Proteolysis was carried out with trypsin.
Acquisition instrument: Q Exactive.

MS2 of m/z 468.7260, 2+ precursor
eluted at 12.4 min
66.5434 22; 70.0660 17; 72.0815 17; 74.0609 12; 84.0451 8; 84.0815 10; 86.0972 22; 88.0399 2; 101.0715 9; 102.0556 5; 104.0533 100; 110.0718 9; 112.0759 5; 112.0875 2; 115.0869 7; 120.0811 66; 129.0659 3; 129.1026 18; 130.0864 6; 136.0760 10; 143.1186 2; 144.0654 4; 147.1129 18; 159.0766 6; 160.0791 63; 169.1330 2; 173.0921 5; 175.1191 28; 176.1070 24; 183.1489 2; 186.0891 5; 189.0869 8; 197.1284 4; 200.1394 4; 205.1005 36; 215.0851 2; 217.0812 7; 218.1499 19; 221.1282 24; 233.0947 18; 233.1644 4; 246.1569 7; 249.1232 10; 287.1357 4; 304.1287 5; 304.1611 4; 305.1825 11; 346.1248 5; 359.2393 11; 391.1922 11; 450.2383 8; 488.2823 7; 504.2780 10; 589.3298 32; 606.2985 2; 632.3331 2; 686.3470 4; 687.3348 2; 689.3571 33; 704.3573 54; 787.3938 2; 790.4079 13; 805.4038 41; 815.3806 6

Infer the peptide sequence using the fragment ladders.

With m/z 468.7260 and charge 2+, the precursor has a neutral mass of 935.437 Da.

y ladder, starting at 19.018 for water plus a proton, read from the C-terminus:
y1 175.1191: +156.1013 = R
y2 246.1569: +71.0378 = A
y3 359.2393: +113.0824 = L/I
y4 488.2823: +129.0430 = E
y5 589.3298: +101.0475 = T
y6 704.3573: +115.0275 = D
y7 805.4038: +101.0465 = T
What is left from the last y ion to MH+: 131.04 = M

The peptide MTDTELAR is the match, with a theoretical mass of 935.438 Da. The mass differences alone cannot distinguish L from I.

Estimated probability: 0.99
Explained peaks: 74.0609 imm. T, 84.0451 imm. E-H2O, 86.0972 imm. L/I, 88.0399 imm. D, 102.0556 imm. E, 104.0533 imm. M, 112.0875 imm. R-NH3, 175.1191 y1, 189.0869 int TD-CO, 205.1005 a2, 215.0851 b2-H2O, 217.0812 int TD, 233.0947 b2, 246.1569 y2, 346.1248 int DTE, 359.2393 y3, 488.2823 y4, 589.3298 y5, 686.3470 y6-H2O, 687.3348 y6-NH3, 704.3573 y6, 787.3938 y7-H2O, 805.4038 y7